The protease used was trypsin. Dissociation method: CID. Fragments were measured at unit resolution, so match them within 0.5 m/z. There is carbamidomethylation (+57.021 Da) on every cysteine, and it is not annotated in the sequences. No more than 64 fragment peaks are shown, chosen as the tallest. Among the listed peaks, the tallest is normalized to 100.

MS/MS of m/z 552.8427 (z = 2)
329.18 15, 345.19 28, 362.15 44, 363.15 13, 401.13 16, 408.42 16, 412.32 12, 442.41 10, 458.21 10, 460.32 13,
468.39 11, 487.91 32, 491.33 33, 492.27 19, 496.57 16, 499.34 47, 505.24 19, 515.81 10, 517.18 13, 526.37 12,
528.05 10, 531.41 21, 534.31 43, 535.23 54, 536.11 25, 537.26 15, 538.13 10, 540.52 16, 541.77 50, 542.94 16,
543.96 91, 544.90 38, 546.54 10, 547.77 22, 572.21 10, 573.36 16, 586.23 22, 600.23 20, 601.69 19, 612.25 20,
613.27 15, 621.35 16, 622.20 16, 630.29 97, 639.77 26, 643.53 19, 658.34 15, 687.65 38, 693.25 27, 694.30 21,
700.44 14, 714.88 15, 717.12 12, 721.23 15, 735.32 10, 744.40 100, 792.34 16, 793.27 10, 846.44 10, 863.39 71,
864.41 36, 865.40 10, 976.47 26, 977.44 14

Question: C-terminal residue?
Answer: K, that is, lysine.

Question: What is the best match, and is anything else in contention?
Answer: KIAVASFQLK
Probability: 99%
Not ruled out: none

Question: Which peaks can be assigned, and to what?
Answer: 412.32 (b4) | 517.18 (y4-H2O) | 535.23 (y4) | 536.11 (y4 isotope) | 543.96 (parent-H2O++) | 622.20 (y5) | 693.25 (y6) | 792.34 (y7) | 793.27 (y7 isotope) | 863.39 (y8) | 864.41 (y8 isotope) | 976.47 (y9) | 977.44 (y9 isotope)

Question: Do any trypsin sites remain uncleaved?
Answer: 1 skipped, after K1.